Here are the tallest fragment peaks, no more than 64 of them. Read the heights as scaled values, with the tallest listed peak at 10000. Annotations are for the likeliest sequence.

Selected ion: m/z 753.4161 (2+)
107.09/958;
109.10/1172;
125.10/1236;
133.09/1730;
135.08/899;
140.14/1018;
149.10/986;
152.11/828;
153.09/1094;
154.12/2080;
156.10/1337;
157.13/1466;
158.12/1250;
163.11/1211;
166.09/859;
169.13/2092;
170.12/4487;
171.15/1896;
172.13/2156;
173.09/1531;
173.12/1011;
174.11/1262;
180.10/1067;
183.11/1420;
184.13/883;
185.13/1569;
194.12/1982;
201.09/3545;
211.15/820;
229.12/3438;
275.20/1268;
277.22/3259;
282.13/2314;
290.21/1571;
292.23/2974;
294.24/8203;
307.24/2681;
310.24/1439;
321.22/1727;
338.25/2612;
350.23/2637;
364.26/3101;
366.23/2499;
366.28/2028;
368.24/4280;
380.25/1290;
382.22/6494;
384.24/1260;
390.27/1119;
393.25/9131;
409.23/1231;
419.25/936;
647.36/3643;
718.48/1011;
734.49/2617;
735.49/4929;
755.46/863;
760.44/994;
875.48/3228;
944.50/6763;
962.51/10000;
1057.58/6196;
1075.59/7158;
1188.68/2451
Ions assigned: 419.25 b1+; 647.36 b3+; 760.44 b4+; 875.48 b5+; 962.51 b6+; 1075.59 b7+; 1188.68 b8+; 229.12 y2-H2O+; 944.50 b6-H2O+; 1057.58 b7-H2O+
Peptide: [+304.2054]-NLDLDSIIAEV
Chance of being right: 99%
Formula: C59[13C]7H112N15[15N]O23
Calculated mass: 1504.8291 Da
Intensity explained: 28%
Backbone bonds with an ion: 7 of 10
Peptide ends: one end was not made by the enzyme

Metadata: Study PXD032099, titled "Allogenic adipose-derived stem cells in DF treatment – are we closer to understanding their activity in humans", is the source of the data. The sample was obtained from Homo sapiens. Protease: trypsin. The measurements were made on Q Exactive. Processing: isotope clusters collapsed and converted to charge 1; other peaks left as measured.